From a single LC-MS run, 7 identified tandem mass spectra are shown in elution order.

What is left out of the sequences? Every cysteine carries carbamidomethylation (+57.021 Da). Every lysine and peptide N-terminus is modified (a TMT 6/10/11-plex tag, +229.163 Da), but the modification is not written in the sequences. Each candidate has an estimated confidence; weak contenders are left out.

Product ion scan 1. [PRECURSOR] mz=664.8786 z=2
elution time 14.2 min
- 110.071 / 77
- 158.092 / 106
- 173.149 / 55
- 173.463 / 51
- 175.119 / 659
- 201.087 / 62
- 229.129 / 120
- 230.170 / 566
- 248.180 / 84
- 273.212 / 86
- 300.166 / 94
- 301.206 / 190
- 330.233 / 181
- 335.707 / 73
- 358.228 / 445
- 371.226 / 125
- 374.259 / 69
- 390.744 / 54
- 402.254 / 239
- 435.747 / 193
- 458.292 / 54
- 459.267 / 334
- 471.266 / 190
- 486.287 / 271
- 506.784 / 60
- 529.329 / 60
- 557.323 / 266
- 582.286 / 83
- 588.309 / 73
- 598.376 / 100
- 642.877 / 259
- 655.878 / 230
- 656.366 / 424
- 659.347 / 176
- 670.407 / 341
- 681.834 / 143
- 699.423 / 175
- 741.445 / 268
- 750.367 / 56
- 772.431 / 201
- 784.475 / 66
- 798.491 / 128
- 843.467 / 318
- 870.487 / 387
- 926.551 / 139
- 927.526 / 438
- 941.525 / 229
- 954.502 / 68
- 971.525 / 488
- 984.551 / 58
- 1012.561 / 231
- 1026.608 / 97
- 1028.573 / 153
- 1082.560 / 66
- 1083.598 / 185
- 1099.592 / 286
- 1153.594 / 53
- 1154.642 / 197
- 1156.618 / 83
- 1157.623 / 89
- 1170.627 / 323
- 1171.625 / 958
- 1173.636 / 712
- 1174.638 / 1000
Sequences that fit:
1. QQALAEAAAAR [confident]
Assignments: 175.119 y1+; 459.267 y5+; 588.309 y6+; 659.347 y7+; 772.431 y8+; 843.467 y9+; 971.525 y10+; 358.228 b1+; 486.287 b2+; 557.323 b3+; 670.407 b4+; 741.445 b5+; 870.487 b6+; 941.525 b7+; 1012.561 b8+; 1083.598 b9+; 1154.642 b10+; 158.092 y1-NH3+; 229.129 y2-NH3+; 300.166 y3-NH3+; 954.502 y10-NH3+; 330.233 a1+; 458.292 a2+; 529.329 a3+; 655.878 prec-H2O++; 656.366 prec-NH3++; 201.087 internal AE; 230.170 intact tag

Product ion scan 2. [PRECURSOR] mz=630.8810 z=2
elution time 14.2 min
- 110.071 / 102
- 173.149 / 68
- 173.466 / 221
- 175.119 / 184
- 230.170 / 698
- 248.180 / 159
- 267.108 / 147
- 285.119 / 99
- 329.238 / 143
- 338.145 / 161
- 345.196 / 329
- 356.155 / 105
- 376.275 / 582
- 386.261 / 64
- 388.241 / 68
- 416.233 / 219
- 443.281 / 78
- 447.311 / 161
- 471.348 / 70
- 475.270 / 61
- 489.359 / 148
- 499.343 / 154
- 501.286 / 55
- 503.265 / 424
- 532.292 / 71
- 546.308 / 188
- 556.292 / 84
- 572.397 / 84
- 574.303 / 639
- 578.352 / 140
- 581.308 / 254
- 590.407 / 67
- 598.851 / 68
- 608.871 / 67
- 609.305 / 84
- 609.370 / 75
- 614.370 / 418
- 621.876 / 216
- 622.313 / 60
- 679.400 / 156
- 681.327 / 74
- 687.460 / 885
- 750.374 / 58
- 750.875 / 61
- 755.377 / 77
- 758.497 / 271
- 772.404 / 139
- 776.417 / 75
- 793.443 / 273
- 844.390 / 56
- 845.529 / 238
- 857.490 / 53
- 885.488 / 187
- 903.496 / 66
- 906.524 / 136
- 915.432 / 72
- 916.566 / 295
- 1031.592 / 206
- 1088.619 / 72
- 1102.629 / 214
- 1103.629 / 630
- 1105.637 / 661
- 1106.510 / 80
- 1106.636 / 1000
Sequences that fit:
1. DASAPTLK [confident]
Assignments: 376.275 y1+; 489.359 y2+; 590.407 y3+; 687.460 y4+; 758.497 y5+; 845.529 y6+; 916.566 y7+; 345.196 b1+; 416.233 b2+; 503.265 b3+; 574.303 b4+; 772.404 b6+; 885.488 b7+; 471.348 y2-H2O+; 572.397 y3-H2O+; 556.292 b4-H2O+; 388.241 a2+; 475.270 a3+; 546.308 a4+; 857.490 a7+; 621.876 prec-H2O++; 230.170 intact tag

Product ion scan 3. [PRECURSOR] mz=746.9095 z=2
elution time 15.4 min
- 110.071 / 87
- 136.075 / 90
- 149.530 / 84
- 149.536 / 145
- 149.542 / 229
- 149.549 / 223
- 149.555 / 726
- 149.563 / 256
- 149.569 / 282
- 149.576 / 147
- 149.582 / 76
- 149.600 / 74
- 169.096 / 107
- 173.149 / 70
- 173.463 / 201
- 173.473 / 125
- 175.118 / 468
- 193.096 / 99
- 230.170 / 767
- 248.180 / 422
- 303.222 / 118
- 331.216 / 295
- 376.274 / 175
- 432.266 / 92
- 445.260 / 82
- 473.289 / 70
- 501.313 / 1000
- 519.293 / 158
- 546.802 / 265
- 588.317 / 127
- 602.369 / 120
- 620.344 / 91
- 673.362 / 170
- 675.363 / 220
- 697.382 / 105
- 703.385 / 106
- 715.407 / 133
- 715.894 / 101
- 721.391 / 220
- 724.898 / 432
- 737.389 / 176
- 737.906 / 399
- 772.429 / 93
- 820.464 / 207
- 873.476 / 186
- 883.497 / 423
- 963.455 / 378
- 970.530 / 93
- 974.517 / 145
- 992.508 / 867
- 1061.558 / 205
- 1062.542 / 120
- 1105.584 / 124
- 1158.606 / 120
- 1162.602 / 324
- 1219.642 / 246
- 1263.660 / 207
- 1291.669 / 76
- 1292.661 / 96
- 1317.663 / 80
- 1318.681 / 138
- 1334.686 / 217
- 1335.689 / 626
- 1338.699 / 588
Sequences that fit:
1. TTSTTVGDLNVR [confident]
Assignments: 175.118 y1+; 501.313 y4+; 673.362 y6+; 772.429 y7+; 873.476 y8+; 974.517 y9+; 1061.558 y10+; 1162.602 y11+; 331.216 b1+; 432.266 b2+; 519.293 b3+; 620.344 b4+; 721.391 b5+; 820.464 b6+; 992.508 b8+; 1105.584 b9+; 1219.642 b10+; 703.385 b5-H2O+; 303.222 a1+; 737.906 prec-H2O++; 230.170 intact tag

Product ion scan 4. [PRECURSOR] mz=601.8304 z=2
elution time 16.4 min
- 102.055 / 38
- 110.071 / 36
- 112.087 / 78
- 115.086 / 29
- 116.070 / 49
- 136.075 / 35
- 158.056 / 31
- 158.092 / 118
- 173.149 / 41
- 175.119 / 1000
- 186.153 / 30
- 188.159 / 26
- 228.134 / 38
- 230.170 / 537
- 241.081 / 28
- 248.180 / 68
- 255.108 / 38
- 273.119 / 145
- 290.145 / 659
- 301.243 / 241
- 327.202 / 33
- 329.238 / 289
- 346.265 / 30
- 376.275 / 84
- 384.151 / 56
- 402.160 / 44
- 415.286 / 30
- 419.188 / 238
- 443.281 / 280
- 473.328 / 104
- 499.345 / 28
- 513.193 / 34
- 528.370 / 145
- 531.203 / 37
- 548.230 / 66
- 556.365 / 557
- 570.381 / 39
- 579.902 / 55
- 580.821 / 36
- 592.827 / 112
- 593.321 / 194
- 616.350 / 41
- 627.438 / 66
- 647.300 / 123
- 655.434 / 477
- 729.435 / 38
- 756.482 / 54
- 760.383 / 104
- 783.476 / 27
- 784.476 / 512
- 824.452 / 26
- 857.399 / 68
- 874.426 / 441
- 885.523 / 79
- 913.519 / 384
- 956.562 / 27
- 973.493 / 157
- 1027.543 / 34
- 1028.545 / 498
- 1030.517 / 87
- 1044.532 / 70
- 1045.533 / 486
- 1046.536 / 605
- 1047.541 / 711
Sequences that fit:
1. VNLVEEDR [confident]
Assignments: 175.119 y1+; 290.145 y2+; 419.188 y3+; 548.230 y4+; 647.300 y5+; 760.383 y6+; 874.426 y7+; 329.238 b1+; 443.281 b2+; 556.365 b3+; 655.434 b4+; 784.476 b5+; 913.519 b6+; 1028.545 b7+; 158.092 y1-NH3+; 273.119 y2-NH3+; 402.160 y3-NH3+; 531.203 y4-NH3+; 857.399 y7-NH3+; 301.243 a1+; 415.286 a2+; 528.370 a3+; 627.438 a4+; 756.482 a5+; 885.523 a6+; 592.827 prec-H2O++; 593.321 prec-NH3++; 228.134 internal NL; 327.202 internal NLV; 102.055 imm(E); 112.087 imm(R-NH3); 230.170 intact tag

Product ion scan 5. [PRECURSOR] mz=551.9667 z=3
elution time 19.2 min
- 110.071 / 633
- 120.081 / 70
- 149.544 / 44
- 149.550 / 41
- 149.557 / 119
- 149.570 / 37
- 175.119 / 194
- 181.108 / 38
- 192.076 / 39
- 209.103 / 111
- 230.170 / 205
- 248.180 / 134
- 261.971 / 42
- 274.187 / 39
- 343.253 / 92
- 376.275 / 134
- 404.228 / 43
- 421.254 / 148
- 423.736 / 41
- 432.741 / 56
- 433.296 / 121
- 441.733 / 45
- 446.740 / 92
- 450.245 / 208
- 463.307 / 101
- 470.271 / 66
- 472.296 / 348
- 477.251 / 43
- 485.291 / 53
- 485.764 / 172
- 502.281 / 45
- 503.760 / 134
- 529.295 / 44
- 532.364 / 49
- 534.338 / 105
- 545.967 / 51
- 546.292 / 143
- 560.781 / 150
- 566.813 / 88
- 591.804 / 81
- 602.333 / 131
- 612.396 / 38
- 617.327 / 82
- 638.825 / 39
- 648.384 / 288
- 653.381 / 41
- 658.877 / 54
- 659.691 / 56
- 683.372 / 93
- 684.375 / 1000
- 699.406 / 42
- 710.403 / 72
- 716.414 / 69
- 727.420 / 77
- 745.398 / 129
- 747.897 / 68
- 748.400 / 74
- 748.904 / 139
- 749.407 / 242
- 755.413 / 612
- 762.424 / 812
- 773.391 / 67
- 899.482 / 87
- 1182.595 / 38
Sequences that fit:
1. LEPDAHNNIFVR [confident]
Assignments: 175.119 y1+; 274.187 y2+; 421.254 y3+; 534.338 y4+; 648.384 y5+; 762.424 y6+; 899.482 y7+; 450.245 y7++; 485.764 y8++; 1182.595 y10+; 591.804 y10++; 343.253 b1+; 472.296 b2+; 684.375 b4+; 755.413 b5+; 446.740 b6++; 503.760 b7++; 560.781 b8++; 617.327 b9++; 404.228 y3-NH3+; 745.398 y6-NH3+; 441.733 y7-NH3++; 477.251 y8-NH3++; 727.420 a5+; 545.967 prec-H2O+++; 546.292 prec-NH3+++; 181.108 internal AH-CO; 209.103 internal AH; 110.071 imm(H); 120.081 imm(F); 230.170 intact tag

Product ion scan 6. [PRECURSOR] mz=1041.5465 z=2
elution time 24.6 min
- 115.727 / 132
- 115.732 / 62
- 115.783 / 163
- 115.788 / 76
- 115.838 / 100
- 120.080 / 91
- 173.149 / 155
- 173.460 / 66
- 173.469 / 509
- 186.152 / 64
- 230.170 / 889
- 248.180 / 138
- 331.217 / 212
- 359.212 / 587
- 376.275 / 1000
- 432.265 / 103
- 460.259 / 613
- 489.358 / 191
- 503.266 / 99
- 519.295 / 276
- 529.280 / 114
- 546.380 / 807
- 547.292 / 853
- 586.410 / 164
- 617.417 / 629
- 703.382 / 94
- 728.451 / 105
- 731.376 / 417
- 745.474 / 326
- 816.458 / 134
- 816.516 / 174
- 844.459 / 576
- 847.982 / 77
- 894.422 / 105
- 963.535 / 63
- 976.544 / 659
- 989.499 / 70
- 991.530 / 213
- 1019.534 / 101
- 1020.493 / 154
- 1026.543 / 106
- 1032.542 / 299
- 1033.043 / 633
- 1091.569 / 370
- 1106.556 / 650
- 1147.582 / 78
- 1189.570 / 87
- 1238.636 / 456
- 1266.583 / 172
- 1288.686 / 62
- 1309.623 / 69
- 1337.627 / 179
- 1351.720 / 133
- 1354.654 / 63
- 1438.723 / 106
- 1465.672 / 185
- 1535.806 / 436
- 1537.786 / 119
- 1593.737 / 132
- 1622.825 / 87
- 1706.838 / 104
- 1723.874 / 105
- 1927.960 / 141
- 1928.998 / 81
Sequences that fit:
1. ETSPSIFDCAQAGIK [confident]
Assignments: 376.275 y1+; 489.358 y2+; 546.380 y3+; 617.417 y4+; 745.474 y5+; 816.516 y6+; 976.544 y7+; 1091.569 y8+; 1238.636 y9+; 1351.720 y10+; 1535.806 y12+; 1622.825 y13+; 1723.874 y14+; 359.212 b1+; 460.259 b2+; 547.292 b3+; 731.376 b5+; 844.459 b6+; 991.530 b7+; 1106.556 b8+; 1266.583 b9+; 1337.627 b10+; 1465.672 b11+; 1593.737 b13+; 728.451 y5-NH3+; 529.280 b3-H2O+; 331.217 a1+; 432.265 a2+; 519.295 a3+; 703.382 a5+; 816.458 a6+; 963.535 a7+; 1309.623 a10+; 1032.542 prec-H2O++; 1033.043 prec-NH3++; 120.080 imm(F); 230.170 intact tag

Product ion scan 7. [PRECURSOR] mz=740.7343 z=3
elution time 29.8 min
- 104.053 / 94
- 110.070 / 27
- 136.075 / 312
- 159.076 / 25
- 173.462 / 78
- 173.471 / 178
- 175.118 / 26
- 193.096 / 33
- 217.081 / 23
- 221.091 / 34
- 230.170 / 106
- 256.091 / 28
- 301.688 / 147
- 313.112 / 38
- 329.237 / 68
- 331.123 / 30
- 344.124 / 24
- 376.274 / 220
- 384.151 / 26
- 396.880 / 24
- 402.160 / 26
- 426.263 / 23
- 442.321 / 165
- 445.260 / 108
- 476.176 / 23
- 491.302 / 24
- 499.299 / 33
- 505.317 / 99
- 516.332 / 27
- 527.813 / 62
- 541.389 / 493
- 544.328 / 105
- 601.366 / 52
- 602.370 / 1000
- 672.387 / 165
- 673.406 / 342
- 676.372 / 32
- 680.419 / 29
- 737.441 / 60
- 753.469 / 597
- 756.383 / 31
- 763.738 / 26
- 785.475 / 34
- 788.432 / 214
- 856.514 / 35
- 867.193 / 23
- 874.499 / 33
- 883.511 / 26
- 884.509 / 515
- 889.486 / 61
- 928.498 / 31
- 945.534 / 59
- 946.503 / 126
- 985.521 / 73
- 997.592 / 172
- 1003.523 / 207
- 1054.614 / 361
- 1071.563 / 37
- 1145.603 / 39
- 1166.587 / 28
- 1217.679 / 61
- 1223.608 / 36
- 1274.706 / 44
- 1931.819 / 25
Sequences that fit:
1. VIVPDMLGYGGTDAPEK [confident]
Assignments: 376.274 y1+; 505.317 y2+; 602.370 y3+; 301.688 y3++; 673.406 y4+; 788.432 y5+; 889.486 y6+; 946.503 y7+; 1003.523 y8+; 1166.587 y9+; 1223.608 y10+; 329.237 b1+; 442.321 b2+; 541.389 b3+; 753.469 b5+; 884.509 b6+; 997.592 b7+; 1054.614 b8+; 1217.679 b9+; 1274.706 b10+; 928.498 y7-H2O+; 985.521 y8-H2O+; 856.514 a6+; 159.076 internal GT; 193.096 internal GY-CO; 217.081 internal TD; 221.091 internal GY; 331.123 internal GGTD; 344.124 internal PDM; 104.053 imm(M); 136.075 imm(Y); 230.170 intact tag

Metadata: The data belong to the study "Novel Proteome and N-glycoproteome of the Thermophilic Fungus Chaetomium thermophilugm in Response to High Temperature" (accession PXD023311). The analysed material came from Thermochaetoides thermophila. Recorded for this sample: strain: CGMCC 3.17990; material: mycelium; medium: CCM medium; time: 3 days growth; temperature: 30, 50 and 55 °C mixed in one TMT set; fraction: 1. Enzyme: trypsin. Recorded with HCD fragmentation (instrument: Q Exactive Plus).